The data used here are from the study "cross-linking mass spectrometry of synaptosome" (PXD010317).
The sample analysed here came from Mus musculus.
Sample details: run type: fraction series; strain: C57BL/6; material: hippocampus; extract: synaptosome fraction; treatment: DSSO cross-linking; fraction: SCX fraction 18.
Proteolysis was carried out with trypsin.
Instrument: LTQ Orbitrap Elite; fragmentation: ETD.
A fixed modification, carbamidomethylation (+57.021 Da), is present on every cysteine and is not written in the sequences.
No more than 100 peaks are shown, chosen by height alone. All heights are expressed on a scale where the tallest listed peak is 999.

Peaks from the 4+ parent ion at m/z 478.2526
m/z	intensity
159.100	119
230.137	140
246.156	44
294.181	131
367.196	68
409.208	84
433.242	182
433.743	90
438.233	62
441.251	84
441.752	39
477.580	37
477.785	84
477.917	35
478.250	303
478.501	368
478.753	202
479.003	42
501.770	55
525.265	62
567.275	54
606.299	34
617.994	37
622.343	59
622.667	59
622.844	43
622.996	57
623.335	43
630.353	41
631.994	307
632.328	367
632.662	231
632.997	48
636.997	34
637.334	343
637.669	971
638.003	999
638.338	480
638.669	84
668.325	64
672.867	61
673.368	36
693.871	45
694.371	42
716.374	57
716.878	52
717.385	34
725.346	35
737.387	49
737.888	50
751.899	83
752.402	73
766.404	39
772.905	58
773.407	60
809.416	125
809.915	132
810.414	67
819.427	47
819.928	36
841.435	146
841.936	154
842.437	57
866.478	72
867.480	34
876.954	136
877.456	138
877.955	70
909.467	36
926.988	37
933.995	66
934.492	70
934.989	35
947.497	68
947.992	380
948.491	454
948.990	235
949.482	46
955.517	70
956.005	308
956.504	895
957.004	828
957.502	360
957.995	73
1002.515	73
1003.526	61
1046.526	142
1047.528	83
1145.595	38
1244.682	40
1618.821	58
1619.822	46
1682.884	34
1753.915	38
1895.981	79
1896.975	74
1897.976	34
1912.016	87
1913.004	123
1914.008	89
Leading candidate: LYDASTGALHVQISAHAR (confidence 99%)
Molecular formula: C83H132N26O26
Calculated mass: 1908.9806 Da
Error: +0.4 ppm
Backbone bonds with an ion: 13 of 17
Protein match: WD repeat-containing protein 54 (Wdr54, Q9R0D8)
Position in protein: 236-253
Precursor neutral mass: 1908.981 Da
Residues whose order the peaks leave open: L1-Y2, A4-S5, A8-L9, Q12-I13
Fragment annotation: 159.100 z1, 230.137 z2, 246.156 y2, 294.181 c2, 367.196 z3, 409.208 c3, 433.242 z8++, 433.743 z8++ isotope, 438.233 z4, 478.250 prec++++, 478.501 prec++++ isotope, 478.753 prec++++ 2nd isotope, 479.003 prec++++ 3rd isotope, 501.770 z9++, 525.265 z5, 567.275 c5, 637.334 prec+++, 668.325 c6, 672.867 z13++, 673.368 z13++ isotope, 693.871 c13++, 694.371 c13++ isotope, 725.346 c7, 737.387 c14++, 737.888 c14++ isotope, 751.899 z15++, 752.402 z15++ isotope, 766.404 z7, 772.905 c15++, 773.407 c15++ isotope, 809.416 z16++, 809.915 z16++ isotope, 810.414 z16++ 2nd isotope, 841.435 c16++, 841.936 c16++ isotope, 842.437 c16++ 2nd isotope, 866.478 z8+H, 867.480 z8+H isotope, 876.954 c17++, 877.456 c17++ isotope, 877.955 c17++ 2nd isotope, 909.467 c9, 1046.526 c10, 1047.528 c10 isotope, 1145.595 c11, 1244.682 z12+H, 1618.821 z16+H, 1619.822 z16+H isotope